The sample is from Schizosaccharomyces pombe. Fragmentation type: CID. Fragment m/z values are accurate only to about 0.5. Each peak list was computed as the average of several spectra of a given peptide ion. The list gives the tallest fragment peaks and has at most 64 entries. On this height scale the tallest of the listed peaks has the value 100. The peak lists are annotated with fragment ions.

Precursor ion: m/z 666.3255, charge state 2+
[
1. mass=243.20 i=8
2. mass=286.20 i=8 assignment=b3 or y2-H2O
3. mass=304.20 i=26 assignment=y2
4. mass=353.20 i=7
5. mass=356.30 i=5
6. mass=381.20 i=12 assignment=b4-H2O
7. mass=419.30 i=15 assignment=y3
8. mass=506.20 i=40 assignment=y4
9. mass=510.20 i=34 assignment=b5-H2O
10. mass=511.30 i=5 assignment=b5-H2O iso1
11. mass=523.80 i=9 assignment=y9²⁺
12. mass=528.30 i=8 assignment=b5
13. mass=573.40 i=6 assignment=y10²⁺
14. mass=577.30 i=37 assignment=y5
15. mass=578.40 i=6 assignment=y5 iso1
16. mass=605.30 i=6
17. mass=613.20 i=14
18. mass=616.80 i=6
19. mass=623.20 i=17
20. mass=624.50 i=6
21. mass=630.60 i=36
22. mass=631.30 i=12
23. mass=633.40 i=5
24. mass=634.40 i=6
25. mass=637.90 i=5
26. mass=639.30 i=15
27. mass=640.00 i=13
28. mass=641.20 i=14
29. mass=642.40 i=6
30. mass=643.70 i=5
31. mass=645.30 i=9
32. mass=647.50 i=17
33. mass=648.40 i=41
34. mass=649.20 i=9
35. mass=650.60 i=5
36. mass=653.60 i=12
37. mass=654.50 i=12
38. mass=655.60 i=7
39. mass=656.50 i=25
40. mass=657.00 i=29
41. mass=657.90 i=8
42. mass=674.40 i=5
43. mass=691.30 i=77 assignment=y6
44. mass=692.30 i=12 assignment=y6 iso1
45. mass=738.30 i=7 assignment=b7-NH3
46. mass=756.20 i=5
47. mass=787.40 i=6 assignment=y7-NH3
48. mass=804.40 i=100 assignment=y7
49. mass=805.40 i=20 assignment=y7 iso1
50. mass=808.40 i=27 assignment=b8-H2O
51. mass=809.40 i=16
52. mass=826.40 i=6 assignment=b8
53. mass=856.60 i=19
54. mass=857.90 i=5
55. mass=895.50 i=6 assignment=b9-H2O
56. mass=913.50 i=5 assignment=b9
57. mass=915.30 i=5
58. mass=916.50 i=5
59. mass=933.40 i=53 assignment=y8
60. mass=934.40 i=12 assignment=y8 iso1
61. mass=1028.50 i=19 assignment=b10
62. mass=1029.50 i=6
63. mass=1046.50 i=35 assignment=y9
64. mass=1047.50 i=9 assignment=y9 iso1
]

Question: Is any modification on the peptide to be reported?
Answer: No modifications to list.

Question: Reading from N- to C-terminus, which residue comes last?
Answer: It is arginine (R).

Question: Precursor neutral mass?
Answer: Neutral mass: 1330.636 Da; formula: (m/z − 1.00728) × 2.

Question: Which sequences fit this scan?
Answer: EGVLELNASDER [0.99]

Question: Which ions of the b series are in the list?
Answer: b5, b8, b9 and b10.